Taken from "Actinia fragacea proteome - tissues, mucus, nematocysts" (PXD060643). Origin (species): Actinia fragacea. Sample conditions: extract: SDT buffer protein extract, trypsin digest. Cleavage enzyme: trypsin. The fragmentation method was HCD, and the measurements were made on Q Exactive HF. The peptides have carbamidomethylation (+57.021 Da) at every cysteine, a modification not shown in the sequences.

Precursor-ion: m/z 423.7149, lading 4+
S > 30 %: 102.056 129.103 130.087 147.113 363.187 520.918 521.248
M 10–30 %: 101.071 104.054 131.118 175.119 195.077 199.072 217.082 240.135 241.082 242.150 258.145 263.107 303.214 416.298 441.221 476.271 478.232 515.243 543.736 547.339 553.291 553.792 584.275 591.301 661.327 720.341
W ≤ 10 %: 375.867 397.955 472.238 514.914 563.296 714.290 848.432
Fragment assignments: 101.071 immonium Q, 102.056 immonium E, 129.103 y(1)-H2O, 130.087 y(1)-NH3, 147.113 y(1), 242.150 b(2), 258.145 y(2)-H2O, 363.187 y(3), 441.221 y(11)³⁺, 476.271 y(4), 553.291 y(9)²⁺, 553.792 y(9)²⁺ M+1, 591.301 y(5), 661.327 y(11)²⁺, 720.341 y(6), 848.432 y(7)
Best candidate: LQESEKEKEDLSEK (99%)
Elemental formula: C70H118N18O30; Precursor mass error: +2.6 ppm; Backbone bonds with an ion: 9 of 13; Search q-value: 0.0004; Source protein: Radixin-like (LOC116303168, A0A6P8IQI0); Neutral mass: 1690.830 Da